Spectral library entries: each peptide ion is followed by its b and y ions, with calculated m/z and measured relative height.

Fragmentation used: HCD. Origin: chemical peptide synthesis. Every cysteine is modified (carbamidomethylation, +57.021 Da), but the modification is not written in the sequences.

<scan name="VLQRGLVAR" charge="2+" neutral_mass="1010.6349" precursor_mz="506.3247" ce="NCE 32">
<m_z>175.119 213.160 246.156 334.216 336.219 341.218 345.224 400.248 456.791 458.309 497.319 515.330 554.341 667.425 671.431 766.493 799.490 837.531</m_z>
<relInt>1.000 0.177 0.112 0.029 0.044 0.047 0.085 0.127 0.101 0.043 0.335 0.500 0.035 0.182 0.014 0.298 0.018 0.417</relInt>
<ion>"y1+" "b2+" "y2+" "b6++" "y6++" "b3+" "y3+" "y7++" "y8++" "y4+" "b4+" "y5+" "b5+" "b6+" "y6+" "b7+" "y7+" "b8+"</ion>
</scan>

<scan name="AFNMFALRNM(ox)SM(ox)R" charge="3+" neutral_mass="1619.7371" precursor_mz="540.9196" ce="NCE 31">
<m_z>175.119 219.113 322.154 333.156 409.186 413.687 464.196 470.229 505.747 579.281 644.802 650.302 701.823 775.357</m_z>
<relInt>0.088 0.303 0.011 0.204 0.018 0.033 0.031 0.087 0.301 0.539 0.363 0.023 1.000 0.080</relInt>
<ion>"y1+" "b2+" "y2+" "b3+" "y3+" "y6++" "b4+" "y7++" "y8++" "y9++" "y10++" "b11++" "y11++" "y12++"</ion>
</scan>

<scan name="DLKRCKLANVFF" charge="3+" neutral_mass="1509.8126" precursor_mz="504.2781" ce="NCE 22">
<m_z>166.086 229.118 313.155 493.284 550.306 599.840 641.858 673.374</m_z>
<relInt>0.600 0.127 0.219 0.008 0.027 0.910 0.064 1.000</relInt>
<ion>"y1+" "b2+" "y2+" "b8++" "b9++" "b10++" "y10++" "b11++"</ion>
</scan>

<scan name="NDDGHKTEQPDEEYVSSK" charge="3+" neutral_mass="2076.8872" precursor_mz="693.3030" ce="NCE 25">
<m_z>147.113 230.077 234.145 321.177 345.104 384.667 402.126 420.245 449.188 513.218 527.240 539.184 561.744 583.309 591.270 619.258 655.791 667.279 683.779 706.315 712.351 748.300 768.327 770.362 829.832 838.892 841.394 867.402 879.366 897.370 922.882 924.916 956.421 966.398 982.429 1025.428 1053.474 1181.532 1411.622</m_z>
<relInt>0.049 0.252 0.072 0.159 0.072 0.012 0.021 0.061 0.070 0.530 1.000 0.081 0.075 0.108 0.061 0.198 0.006 0.083 0.093 0.012 0.113 0.103 0.027 0.128 0.076 0.091 0.145 0.196 0.092 0.094 0.032 0.277 0.091 0.023 0.053 0.216 0.661 0.018 0.011</relInt>
<ion>"y1+" "b2+" "y2+" "y3+" "b3+" "b7++" "b4+" "y4+" "b8++" "b9++" "y9++" "b5+" "b10++" "y5+" "y10++" "b11++" "y11++" "b6+" "b12++" "y12++" "y6+" "b13++" "b7+" "y13++" "b14++" "y14++" "y7+" "y15++" "b15++" "b8+" "b16++" "y16++" "y8+" "b17++" "y17++" "b9+" "y9+" "y10+" "y12+"</ion>
</scan>

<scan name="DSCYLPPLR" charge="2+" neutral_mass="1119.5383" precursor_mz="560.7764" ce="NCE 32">
<m_z>175.119 203.066 288.203 363.097 385.256 482.309 526.160 595.393 758.456 918.487</m_z>
<relInt>0.190 0.021 0.065 0.159 0.068 1.000 0.020 0.295 0.311 0.077</relInt>
<ion>"y1+" "b2+" "y2+" "b3+" "y3+" "y4+" "b4+" "y5+" "y6+" "y7+"</ion>
</scan>

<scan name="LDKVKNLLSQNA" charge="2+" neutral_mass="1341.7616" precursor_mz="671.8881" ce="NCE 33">
<m_z>204.098 229.118 332.156 357.213 406.255 419.188 456.282 462.797 506.314 532.273 557.833 570.343 584.377 615.346 627.364 645.357 698.420 759.400 811.504 887.495 924.588 986.563 1011.620 1139.678</m_z>
<relInt>1.000 0.213 0.262 0.309 0.044 0.289 0.813 0.159 0.102 0.094 0.140 0.198 0.151 0.119 0.247 0.049 0.196 0.045 0.468 0.296 0.639 0.155 0.219 0.219</relInt>
<ion>"y2+" "b2+" "y3+" "b3+" "b7++" "y4+" "b4+" "b8++" "b9++" "y5+" "y10++" "b10++" "b5+" "y11++" "b11++" "y6+" "b6+" "y7+" "b7+" "y8+" "b8+" "y9+" "b9+" "b10+"</ion>
</scan>